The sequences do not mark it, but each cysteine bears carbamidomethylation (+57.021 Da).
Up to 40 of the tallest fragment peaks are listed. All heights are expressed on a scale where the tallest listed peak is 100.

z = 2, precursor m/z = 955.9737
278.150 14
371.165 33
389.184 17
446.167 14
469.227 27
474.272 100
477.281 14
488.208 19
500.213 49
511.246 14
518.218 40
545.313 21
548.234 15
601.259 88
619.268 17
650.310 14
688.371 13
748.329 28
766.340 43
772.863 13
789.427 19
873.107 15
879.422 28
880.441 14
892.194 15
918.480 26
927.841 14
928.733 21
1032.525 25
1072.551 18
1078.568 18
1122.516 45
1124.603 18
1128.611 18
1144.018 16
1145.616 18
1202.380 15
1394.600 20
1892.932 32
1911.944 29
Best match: (+26)-AGFSETFLNEMIAPVMK
Conf.: good, 90%
Other contenders: -
Calculated mass: 1909.9318 Da | Explained intensity: 61% | Bonds covered: 10 of 16 | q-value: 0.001 | Source protein: Prenylcysteine oxidase 1 (Pcyox1, Q9CQF9) | Protein positions: 206-222 | Protein's organism: Mus musculus
Explained peaks: {"278.15": "y2+", "371.17": "b4-H2O+", "389.18": "b4+", "474.27": "y4+", "500.21": "b5-H2O+", "518.22": "b5+", "545.31": "y5+", "601.26": "b6-H2O+", "619.27": "b6+", "688.37": "y12-H2O++", "748.33": "b7-H2O+", "766.34": "b7+", "789.43": "y7+", "879.42": "b8+", "918.48": "y8+", "1032.53": "y9+", "1122.52": "b10+", "1145.62": "y10+"}

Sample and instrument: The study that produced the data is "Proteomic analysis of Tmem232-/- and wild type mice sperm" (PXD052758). In terms of species, the sample is from Mus musculus. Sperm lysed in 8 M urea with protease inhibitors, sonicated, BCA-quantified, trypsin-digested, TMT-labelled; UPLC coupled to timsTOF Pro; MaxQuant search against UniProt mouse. Experimental condition: material: sperm from caudal epididymis; time: 8 weeks old; multiplexed genotypes: Tmem232 knockout and wild type. The protease used was trypsin. Spectrometer: timsTOF Pro. These are deconvoluted peaks, so an ion of higher charge, the precursor included, can appear at its 1+ m/z.